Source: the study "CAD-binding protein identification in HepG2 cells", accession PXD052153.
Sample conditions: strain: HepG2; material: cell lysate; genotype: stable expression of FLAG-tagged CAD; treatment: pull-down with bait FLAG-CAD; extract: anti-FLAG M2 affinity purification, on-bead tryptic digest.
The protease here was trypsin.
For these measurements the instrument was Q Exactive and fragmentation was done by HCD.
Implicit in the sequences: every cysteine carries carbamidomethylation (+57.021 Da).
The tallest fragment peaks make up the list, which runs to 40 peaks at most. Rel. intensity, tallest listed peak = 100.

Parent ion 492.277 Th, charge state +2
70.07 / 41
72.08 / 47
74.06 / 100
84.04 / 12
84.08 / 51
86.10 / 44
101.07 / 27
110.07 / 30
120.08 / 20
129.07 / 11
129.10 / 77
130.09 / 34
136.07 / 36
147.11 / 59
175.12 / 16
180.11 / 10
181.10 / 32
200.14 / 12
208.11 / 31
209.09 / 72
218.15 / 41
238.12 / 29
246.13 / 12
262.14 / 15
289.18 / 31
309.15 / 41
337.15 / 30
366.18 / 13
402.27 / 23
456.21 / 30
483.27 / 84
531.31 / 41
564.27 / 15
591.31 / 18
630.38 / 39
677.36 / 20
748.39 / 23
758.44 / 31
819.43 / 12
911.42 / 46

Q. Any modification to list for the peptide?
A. No, there is none to report.

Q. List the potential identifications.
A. QPGAVELAAK
Conf.: firm, 99%

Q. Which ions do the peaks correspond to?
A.
147.11	y1+ +K
218.15	y2+ +A
289.18	y3+ +A
402.27	y4+ +L
531.31	y5+ +E
630.38	y6+ +V
758.44	y8+ +GA
129.10	y1-H2O+
130.09	y1-NH3+
200.14	y2-H2O+
208.11	b2-H2O+
209.09	b2-NH3+
337.15	b4-NH3+
564.27	b6-H2O+
677.36	b7-H2O+
748.39	b8-H2O+
819.43	b9-H2O+
101.07	a1+
483.27	p-H2O++
129.07	GA internal
70.07	immonium P
72.08	immonium V
84.04	immonium E-H2O
84.08	immonium K-NH3
86.10	immonium L/I

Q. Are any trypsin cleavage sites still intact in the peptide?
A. The peptide contains none.

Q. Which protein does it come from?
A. Multifunctional protein CAD (CAD, P27708), residues 2027 to 2036.

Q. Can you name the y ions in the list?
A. y1, y2, y3, y4, y5, y6 and y8.

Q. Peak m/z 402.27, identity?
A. What appears at m/z 402.27 is y4+, namely the last 4 residues (LAAK), charge 1+.